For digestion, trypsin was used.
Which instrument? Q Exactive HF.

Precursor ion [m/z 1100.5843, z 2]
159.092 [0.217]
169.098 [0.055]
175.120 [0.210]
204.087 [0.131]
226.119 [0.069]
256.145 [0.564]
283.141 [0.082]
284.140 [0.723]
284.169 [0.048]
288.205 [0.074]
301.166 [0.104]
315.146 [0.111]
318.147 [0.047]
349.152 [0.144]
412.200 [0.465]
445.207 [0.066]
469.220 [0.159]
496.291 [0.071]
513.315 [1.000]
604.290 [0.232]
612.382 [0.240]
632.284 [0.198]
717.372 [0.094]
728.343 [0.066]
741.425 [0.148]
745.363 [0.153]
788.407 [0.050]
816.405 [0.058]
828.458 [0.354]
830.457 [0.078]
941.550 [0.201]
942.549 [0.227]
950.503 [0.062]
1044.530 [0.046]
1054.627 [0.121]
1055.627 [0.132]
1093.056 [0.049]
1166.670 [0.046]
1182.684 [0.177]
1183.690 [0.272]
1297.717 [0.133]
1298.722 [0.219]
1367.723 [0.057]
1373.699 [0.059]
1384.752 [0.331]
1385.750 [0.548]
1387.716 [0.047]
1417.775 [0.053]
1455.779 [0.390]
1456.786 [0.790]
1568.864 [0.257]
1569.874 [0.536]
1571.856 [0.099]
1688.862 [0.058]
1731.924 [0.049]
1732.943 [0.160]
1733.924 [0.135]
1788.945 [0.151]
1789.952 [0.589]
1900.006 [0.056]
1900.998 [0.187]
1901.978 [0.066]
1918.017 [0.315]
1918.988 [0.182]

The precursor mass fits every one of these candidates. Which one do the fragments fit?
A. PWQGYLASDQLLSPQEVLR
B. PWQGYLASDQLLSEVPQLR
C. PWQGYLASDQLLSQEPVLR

Choose B, PWQGYLASDQLLSEVPQLR.

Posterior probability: 99%
Identified fragments: 513.315 y4; 284.140 b2; 256.145 a2; 1385.750 y12 iso1; 412.200 b3; 1455.779 y13; 828.458 y7; 1384.752 y12; 1568.864 y14; 612.382 y5; 604.290 a5; 942.549 y8 iso1; 159.092 imm(W); 175.120 y1; 941.550 y8; 632.284 b5; 1182.684 y10; 469.220 b4; 745.363 b6; 1788.945 y16; 741.425 y6; 349.152 int QGY; 1297.717 y11; 1055.627 y9 iso1; 1054.627 y9; 315.146 int WQ; 717.372 a6; 288.205 y2; 496.291 y4-NH3; 226.119 int PQ; 728.343 b6-NH3; 950.503 y17-NH3 2+; 816.405 b7; 1367.723 y12-NH3; 788.407 a7; 1731.924 y15